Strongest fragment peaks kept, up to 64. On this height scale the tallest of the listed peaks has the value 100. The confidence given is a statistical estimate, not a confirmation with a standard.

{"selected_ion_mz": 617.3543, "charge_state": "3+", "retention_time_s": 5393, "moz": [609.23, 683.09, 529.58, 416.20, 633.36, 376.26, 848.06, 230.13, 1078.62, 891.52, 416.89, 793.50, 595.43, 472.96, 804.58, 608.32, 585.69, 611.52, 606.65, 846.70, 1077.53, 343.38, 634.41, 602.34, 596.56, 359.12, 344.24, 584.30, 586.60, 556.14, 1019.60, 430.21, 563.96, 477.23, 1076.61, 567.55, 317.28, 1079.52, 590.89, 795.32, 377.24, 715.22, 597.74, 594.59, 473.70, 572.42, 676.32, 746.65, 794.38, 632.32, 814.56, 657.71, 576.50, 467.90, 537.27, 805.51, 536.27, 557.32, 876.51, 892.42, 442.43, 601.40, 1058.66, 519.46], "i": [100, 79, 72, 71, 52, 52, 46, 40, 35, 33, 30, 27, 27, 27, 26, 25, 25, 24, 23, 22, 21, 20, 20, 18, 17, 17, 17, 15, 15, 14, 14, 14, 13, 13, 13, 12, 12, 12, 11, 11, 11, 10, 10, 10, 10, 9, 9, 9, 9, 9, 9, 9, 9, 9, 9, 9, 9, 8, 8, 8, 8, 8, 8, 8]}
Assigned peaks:
- 376.26: y1 +K(tmt)
- 536.27: y2 +C(cam)
- 633.36: y3 +P
- 793.50: y4 +C(cam)
- 1019.60: y6 +LI
- 632.32: y8^2 +ED
- 416.20: b3^2 +(tmt)-K(tmt)ED
- 472.96: b4^2 +L
- 529.58: b5^2 +I
- 609.23: b6^2 +C(cam)
- 814.56: b3-NH3
- 611.52: p-H2O^3
- 377.24: y1 M+1
- 634.41: y3 M+1
- 794.38: y4 M+1
Assignment: (tmt)-K(tmt)EDLIC(cam)PC(cam)K(tmt) (confidence 0.99)
PTMs: a TMT 6/10/11-plex tag on the N-terminus, a TMT 6/10/11-plex tag on K1, carbamidomethylation on C6, carbamidomethylation on C8 and a TMT 6/10/11-plex tag on K9
Formula: C72[13C]12H143N16[15N]3O22S2
Theoretical neutral mass: 1849.0410 Da
Precursor mass error: +0.0 ppm
Intensity explained: 37%
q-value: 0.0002
From protein: Rho-associated protein kinase 1 (ROCK1, Q13464)
Position in protein: 1276-1284
Order not fixed by the main ion series: E2-D3

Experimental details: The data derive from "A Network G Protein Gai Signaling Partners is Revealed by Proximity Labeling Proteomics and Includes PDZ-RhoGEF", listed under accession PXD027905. Source species: Homo sapiens. The proteins were cleaved with trypsin. Acquisition details: instrument Orbitrap Fusion, fragmentation CID. MS2 resolution: low (0.5 m/z tolerance).